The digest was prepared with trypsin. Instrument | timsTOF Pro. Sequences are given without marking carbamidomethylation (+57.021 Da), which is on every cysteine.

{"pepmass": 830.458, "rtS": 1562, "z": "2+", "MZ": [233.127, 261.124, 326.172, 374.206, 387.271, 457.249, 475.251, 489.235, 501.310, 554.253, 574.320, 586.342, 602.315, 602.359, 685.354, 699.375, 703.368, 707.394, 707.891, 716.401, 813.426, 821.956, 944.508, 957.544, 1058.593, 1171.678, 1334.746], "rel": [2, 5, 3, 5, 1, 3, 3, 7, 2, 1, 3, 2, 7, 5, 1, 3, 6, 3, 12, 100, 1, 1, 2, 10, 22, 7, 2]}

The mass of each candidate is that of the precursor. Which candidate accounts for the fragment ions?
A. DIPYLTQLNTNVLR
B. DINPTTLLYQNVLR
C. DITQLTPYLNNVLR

DIPYLTQLNTNVLR, option A.

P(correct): 99%
Peak identities:
716.401  y6+
1058.593  y9+
707.891  y12-NH3++
957.544  y8+
602.315  b5+
1171.678  y10+
489.235  b4+
703.368  b6+
261.124  int PY
602.359  y5+
374.206  int IPY
475.251  int PYLT
326.172  b3+
707.394  y12-H2O++
699.375  y6-NH3+
574.320  a5+
586.342  y10++
1334.746  y11+
944.508  b8+
501.310  y4+
233.127  int PY-CO
387.271  y3+
821.956  precursor-NH3++
685.354  b6-H2O+
813.426  b7-H2O+